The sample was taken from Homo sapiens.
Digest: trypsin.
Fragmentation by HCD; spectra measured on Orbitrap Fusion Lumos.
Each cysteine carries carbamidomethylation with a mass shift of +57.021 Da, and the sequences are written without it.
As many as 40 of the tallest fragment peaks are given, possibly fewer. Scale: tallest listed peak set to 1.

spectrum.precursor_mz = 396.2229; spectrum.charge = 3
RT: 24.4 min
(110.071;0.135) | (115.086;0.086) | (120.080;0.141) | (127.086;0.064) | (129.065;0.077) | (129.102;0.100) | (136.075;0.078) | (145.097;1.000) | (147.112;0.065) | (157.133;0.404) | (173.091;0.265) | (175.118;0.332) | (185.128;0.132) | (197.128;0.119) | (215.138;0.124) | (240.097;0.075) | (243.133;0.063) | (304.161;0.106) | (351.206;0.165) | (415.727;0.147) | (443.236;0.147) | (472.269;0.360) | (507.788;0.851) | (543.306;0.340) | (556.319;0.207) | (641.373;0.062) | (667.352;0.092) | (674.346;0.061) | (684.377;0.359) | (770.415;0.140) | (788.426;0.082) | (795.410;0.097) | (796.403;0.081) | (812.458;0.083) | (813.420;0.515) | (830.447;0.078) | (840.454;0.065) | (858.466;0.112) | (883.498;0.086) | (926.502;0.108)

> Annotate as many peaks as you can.
a2 (145.097), y8++ (507.788), y6-NH3 (813.420), int(AL-CO) (157.133), y7++ (472.269), y5-NH3 (684.377), y9++ (543.306), y1 (175.118), b2 (173.091), y4-NH3 (556.319), y5++ (351.206), y6++ (415.727), y3-NH3 (443.236), int(AL) (185.128), int(LE-CO) (215.138), y7-NH3 (926.502), y2 (304.161), b8 (883.498), y6 (830.447), int(LE) (243.133)

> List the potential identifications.
  TAALEQLRER (99%)

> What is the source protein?
AT-rich interactive domain-containing protein 3B (ARID3B, Q8IVW6), residues 418 to 427.

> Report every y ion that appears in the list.
y1, y2, y5, y6, y7, y8 and y9.

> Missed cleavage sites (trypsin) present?
The sequence shows 1: after R8.